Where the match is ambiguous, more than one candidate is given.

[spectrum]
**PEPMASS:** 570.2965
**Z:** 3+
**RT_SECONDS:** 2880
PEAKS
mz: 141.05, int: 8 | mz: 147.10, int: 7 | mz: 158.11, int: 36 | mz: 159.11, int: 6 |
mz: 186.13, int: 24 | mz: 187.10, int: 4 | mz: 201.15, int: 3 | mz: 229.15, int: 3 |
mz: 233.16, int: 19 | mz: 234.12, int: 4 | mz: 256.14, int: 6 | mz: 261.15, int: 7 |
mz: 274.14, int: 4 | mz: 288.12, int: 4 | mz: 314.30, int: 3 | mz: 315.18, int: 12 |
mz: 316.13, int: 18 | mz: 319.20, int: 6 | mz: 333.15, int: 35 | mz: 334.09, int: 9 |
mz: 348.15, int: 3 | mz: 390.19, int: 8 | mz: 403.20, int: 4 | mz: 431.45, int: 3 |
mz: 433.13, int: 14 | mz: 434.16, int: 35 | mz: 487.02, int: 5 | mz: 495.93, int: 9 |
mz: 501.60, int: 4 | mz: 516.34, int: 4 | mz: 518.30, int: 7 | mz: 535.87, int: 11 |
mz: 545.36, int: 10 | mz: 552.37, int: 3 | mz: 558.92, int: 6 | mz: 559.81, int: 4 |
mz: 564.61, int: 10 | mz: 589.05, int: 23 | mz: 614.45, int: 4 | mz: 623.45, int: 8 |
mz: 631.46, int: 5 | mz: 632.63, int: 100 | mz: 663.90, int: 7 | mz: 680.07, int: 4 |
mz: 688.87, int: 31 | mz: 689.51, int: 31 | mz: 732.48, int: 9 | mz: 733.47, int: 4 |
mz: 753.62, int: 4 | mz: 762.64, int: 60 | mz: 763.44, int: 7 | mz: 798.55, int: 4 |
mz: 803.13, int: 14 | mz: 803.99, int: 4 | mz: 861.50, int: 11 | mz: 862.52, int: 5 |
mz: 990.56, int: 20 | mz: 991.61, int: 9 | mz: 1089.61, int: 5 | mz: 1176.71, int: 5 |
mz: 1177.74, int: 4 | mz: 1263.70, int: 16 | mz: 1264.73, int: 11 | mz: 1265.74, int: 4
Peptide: NAFISSVEETLKAGDK, probability 0.99
Elemental formula: C74H121N19O27
Error: -0.2 ppm
Cleavages seen: 13 of 15
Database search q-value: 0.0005
Protein's organism: Ruminiclostridium cellulolyticum
Neutral mass: 1707.868 Da
Order not shown by the fragments: N1-A2, G14-D15
What each peak is:
m/z 147.10: y1
m/z 158.11: a2
m/z 186.13: b2
m/z 315.18: b3-H2O
m/z 316.13: b3-NH3 or y6^2
m/z 319.20: y3
m/z 333.15: b3
m/z 390.19: y4
m/z 431.45: y8^2
m/z 495.93: y9^2
m/z 516.34: b5-NH3
m/z 518.30: y5
m/z 545.36: y10^2
m/z 564.61: p-H2O^3
m/z 589.05: y11^2
m/z 614.45: y6-NH3
m/z 623.45: y12-H2O^2
m/z 631.46: y6
m/z 632.63: y12^2
m/z 688.87: y13^2
m/z 732.48: y7
m/z 733.47: y7 13C
m/z 762.64: y14^2
m/z 861.50: y8
m/z 862.52: y8 13C
m/z 990.56: y9
m/z 991.61: y9 13C
m/z 1089.61: y10
m/z 1176.71: y11
m/z 1177.74: y11 13C
m/z 1263.70: y12
m/z 1264.73: y12 13C

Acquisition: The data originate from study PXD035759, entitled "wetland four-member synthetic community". The digesting enzyme was trypsin. Fragmentation was carried out by HCD, with LTQ Orbitrap Elite as the instrument. Fragment tolerance: 0.5 m/z.